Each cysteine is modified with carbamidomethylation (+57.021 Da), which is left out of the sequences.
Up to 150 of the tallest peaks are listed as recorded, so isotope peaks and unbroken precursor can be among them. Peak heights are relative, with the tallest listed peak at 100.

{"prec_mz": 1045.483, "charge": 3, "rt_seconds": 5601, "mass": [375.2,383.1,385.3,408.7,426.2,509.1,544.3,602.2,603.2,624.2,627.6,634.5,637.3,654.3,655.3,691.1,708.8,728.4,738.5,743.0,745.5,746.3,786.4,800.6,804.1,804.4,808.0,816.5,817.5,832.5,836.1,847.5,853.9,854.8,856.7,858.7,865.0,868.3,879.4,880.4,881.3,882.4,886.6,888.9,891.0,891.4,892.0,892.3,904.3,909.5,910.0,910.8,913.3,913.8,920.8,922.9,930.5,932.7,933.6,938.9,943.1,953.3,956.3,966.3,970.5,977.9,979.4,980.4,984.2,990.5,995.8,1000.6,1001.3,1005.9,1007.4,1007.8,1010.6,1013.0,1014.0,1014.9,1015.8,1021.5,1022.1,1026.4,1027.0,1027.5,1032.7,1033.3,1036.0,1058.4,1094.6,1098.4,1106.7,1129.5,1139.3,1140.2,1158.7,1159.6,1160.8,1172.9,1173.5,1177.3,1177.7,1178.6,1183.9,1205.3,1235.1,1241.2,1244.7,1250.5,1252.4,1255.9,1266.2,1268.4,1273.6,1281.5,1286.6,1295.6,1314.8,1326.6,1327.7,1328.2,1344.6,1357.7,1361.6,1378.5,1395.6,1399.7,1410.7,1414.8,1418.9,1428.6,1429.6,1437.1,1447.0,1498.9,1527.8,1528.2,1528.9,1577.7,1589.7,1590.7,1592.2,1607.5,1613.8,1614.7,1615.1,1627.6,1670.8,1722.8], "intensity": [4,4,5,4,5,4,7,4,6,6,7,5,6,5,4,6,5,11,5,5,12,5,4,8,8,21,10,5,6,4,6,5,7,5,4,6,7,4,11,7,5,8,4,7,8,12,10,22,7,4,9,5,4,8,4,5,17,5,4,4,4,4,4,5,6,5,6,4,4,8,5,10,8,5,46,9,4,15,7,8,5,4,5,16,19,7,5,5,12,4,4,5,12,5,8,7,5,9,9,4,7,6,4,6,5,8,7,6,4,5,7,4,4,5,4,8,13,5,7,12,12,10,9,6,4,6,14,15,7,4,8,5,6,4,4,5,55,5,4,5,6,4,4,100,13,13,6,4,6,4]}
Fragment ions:
y9: 892.3
y10: 1007.4
y11: 1106.7
y14: 1395.6
y16: 1607.5
b12: 1327.7
b14: 1527.8
b17(2+): 913.8
b19(2+): 1014.9
y10-NH3: 990.5
y12-H2O: 1159.6
b26-H2O(2+): 1328.2
ID: LKPGQLLDTDMDTVPDSMAVDSNGDGTVDK
P(correct): 90%
Modified residues: none
Formula: C129H212N34O52S2
Protein's organism: Prymnesium parvum
Precursor neutral mass: 3133.427 Da
Stretches of unproven order: L1-D12, T13-V14, P15-D16, M18-A19, S22-K30

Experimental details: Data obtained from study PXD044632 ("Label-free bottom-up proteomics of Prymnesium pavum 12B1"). The sample was taken from Prymnesium parvum. Experimental condition: strain: 12B1; material: lyophilized cell pellet; extract: tryptic peptides (urea/SDS lysate). Peptides were produced with trypsin as the protease. Recorded with CID fragmentation (instrument: Orbitrap Fusion). Fragment masses are of low resolution, good to about 0.5 m/z.